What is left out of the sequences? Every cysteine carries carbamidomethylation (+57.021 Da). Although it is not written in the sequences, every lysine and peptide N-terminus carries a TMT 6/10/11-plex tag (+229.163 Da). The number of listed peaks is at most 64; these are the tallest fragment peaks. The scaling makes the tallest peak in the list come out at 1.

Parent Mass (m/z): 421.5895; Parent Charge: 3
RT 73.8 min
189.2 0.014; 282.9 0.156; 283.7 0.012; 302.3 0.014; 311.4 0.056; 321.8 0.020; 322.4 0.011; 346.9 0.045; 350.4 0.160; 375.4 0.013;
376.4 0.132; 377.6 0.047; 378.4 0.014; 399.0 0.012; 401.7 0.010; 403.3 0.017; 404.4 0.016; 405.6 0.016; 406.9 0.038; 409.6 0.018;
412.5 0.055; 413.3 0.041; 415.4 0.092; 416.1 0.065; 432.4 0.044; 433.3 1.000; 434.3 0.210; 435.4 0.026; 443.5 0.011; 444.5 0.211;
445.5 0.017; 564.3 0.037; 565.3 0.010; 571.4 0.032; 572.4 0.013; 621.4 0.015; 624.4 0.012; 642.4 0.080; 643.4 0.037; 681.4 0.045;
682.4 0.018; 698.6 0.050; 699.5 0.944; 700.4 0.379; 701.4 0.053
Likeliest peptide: VLEAGMGK
Assignment confidence: 99%
Not ruled out: none in contention
Calculated monoisotopic mass: 1261.7470 Da
Precursor error: -0.3 ppm
Cleavages seen: 5 of 7
Source protein: Protein deacetylase HDAC6 (HDAC6, Q9UBN7)
Observed mass: 1261.747 Da
Annotation:
- y1+, 376.4
- y2+, 433.3
- y3+, 564.3
- y3++, 282.9
- y4+, 621.4
- y4++, 311.4
- y5++, 346.9
- b3+, 571.4
- b4+, 642.4
- b4++, 321.8
- b5+, 699.5
- b5++, 350.4
- b7++, 444.5
- b5-H2O+, 681.4
- b6-H2O++, 406.9
- y1+ 13C, 377.6
- y2+ 13C, 434.3
- y3+ 13C, 565.3
- b3+ 13C, 572.4
- b4+ 13C, 643.4
- b5-H2O+ 13C, 682.4
- b5+ 13C, 700.4

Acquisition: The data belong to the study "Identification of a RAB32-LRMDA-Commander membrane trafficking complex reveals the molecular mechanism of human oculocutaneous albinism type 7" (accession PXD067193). The biological material was derived from Homo sapiens. Sample details: material: GFP-trap pulldown from cultured cells; treatment: GFP-trap pull-down; method: TMT 10plex, high-pH fractionated, SPS-MS3, Proteome Discoverer result file. The protein sample was treated with trypsin for digestion. Fragmentation method: CID. Low-resolution MS/MS; allow 0.5 m/z on fragment masses.